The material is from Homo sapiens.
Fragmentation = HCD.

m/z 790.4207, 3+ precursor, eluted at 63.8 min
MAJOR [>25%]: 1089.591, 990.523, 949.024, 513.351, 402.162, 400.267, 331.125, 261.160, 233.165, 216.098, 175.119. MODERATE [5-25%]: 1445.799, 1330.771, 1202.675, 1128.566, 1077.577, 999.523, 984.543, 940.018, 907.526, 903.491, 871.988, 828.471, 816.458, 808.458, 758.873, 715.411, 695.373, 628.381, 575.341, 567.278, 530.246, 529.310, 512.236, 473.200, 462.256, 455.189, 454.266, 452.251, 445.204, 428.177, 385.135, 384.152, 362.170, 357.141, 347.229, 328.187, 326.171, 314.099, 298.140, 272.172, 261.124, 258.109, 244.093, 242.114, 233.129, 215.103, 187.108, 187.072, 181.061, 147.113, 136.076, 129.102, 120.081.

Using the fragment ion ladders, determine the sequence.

The precursor m/z of 790.4207 at charge 3+ translates to a neutral mass of 2368.240 Da.

y ladder from the C-terminus, baseline water + proton = 19.018:
y1 175.119: +156.101 = R
y3 400.267: +225.148 = tentatively K + P, order unknown
y4 513.351: +113.084 = L/I
y5 628.381: +115.030 = D
y6 715.411: +87.030 = S
y7 816.458: +101.047 = T
y8 903.491: +87.033 = S
y9 990.523: +87.032 = S
y10 1089.591: +99.068 = V
y11 1202.675: +113.084 = L/I
y12 1330.771: +128.096 = K
y13 1445.799: +115.028 = D
The whole peptide (MH+) lies 923.45 above the last y ion, matching a gap, not read here

b series, N-terminal residue first, counted from a proton (1.007):
b2 216.098: +215.091 = tentatively N + T, or Q + S, order unknown
b3 331.125: +115.027 = D
b4 402.162: +71.037 = A
b5 473.200: +71.038 = A

Joining the ladders at b 473.200 and y 1445.799: 451.26 = a gap, not read here

Sequence with mass gaps: <gap 215.091>DAA<gap 451.26>DKLVSSTSDL<gap 225.148>R. Any L could be I.

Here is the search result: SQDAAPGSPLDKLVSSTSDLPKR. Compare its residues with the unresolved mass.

SQ accounts for the 215.091 gap (calc. 215.091).
PGSPL accounts for the 451.26 gap (calc. 451.243).
PK accounts for the 225.148 gap (calc. 225.148).
Peptide mass: 2368.223 Da (calculated).

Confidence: 99%
Peaks accounted for: 949.02 = y18^2, 331.13 = b3, 990.52 = y9, 513.35 = y4, 216.10 = b2, 1089.59 = y10, 175.12 = y1, 402.16 = b4, 400.27 = y3, 567.28 = internal PGSPLD, 1202.68 = y11, 828.47 = y15^2, 242.11 = internal PGS, 984.54 = y19^2, 1330.77 = y12, 473.20 = b5, 314.10 = b3-NH3, 903.49 = y8, 258.11 = internal DAA, 454.27 = internal PLDK, 187.07 = internal DA, 940.02 = y18-H2O^2, 385.14 = b4-NH3, 1077.58 = y21^2, 628.38 = y5, 326.17 = internal PLD, 455.19 = b5-H2O, 871.99 = y16^2, 244.09 = internal QD, 452.25 = y8^2, 715.41 = y6, 816.46 = y7, 1445.80 = y13, 445.20 = a5, 384.15 = b4-H2O, 187.11 = internal VS